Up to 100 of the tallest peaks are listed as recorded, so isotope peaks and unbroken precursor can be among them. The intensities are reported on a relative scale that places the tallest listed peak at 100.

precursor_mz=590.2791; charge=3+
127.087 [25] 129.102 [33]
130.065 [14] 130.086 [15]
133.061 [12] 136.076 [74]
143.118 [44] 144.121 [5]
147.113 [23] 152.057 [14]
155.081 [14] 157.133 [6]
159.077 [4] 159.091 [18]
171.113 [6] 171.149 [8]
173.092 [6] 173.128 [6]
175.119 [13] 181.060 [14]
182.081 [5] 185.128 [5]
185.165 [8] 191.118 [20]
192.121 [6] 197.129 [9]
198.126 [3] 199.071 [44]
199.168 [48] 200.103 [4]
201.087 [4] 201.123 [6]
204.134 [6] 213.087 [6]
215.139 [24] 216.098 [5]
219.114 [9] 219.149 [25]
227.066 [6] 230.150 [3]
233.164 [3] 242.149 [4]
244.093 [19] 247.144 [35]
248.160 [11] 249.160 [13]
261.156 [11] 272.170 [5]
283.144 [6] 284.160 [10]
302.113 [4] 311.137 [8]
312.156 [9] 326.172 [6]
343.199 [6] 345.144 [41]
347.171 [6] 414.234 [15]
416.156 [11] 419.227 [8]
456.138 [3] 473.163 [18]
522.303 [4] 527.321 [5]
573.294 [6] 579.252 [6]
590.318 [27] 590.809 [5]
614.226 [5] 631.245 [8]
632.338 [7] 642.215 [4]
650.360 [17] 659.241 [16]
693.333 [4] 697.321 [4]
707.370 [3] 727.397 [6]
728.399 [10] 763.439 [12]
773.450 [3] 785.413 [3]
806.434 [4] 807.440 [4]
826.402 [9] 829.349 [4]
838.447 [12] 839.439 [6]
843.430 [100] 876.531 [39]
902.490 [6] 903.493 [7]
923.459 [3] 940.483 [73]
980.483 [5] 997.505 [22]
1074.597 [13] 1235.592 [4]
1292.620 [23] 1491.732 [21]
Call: DQNDWIGPPNNNGVTK
Match confidence: near certain, 99%
Calculated monoisotopic mass: 1767.8176 Da
Precursor mass error: -1.2 ppm
Intensity explained: 31%
Cleavages seen: 9 of 15
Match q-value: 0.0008
Order not fixed by the main ion series: D1-Q2, N3-D4, P9-N10, N11-V14
Assignments: 129.102 y1-H2O | 130.086 y1-NH3 | 147.113 y1 | 159.091 imm W | 216.098 a2 | 227.066 b2-NH3 | 230.150 y2-H2O | 244.093 b2 | 248.160 y2 | 416.156 int(NDW) | 456.138 b4-NH3 | 473.163 b4 | 631.245 a5 | 632.338 y6 | 642.215 b5-NH3 | 659.241 b5 | 826.402 y8-NH3 | 829.349 b7 | 843.430 y8 | 923.459 y9-NH3 | 940.483 y9 | 980.483 y10-NH3 | 997.505 y10

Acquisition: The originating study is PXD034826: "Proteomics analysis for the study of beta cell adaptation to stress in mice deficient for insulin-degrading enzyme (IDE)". The analysed material came from Mus musculus. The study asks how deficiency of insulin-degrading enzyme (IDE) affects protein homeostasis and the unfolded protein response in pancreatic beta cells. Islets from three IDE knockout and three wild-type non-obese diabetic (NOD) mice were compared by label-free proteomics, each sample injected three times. The sample: strain: NOD; material: pancreatic islets. Digestion of the proteins employed trypsin. Data were collected on timsTOF. Peaks come from MaxQuant's processed lists, in which most multiply charged fragments are given as 1+.